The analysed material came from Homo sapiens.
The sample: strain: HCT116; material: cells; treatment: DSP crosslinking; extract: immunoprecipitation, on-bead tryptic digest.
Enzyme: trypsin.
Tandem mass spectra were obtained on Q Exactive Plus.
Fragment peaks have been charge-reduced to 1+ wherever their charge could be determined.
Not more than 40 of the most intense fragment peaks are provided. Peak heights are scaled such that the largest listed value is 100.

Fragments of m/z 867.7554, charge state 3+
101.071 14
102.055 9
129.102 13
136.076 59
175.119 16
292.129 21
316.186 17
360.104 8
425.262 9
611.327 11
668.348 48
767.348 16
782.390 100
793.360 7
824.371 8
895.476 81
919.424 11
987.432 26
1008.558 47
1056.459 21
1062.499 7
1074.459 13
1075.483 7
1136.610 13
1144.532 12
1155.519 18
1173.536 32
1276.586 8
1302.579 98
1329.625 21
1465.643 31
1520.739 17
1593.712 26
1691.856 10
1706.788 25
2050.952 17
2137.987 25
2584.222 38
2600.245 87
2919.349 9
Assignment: C[Pyro-carbamidomethyl]ERPLQGYSVEYQLLNGGELHR
How sure: 0.70
Lower-ranked matches: something unlisted, 0.30
Peak assignments: {"y1": 175.12, "y3": 425.26, "y5": 611.33, "y6": 668.35, "y7": 782.39, "y8": 895.48, "y9": 1008.56, "y10": 1136.61, "b6": 767.35, "b7": 824.37, "b8": 987.43, "b9": 1074.46, "b10": 1173.54, "b11": 1302.58, "b12": 1465.64, "b13": 1593.71, "b14": 1706.79, "b9-H2O": 1056.46, "b10-H2O": 1155.52, "internal-YQ": 292.13, "Imm-Q": 101.07, "Imm-E": 102.06, "Imm-Y": 136.08}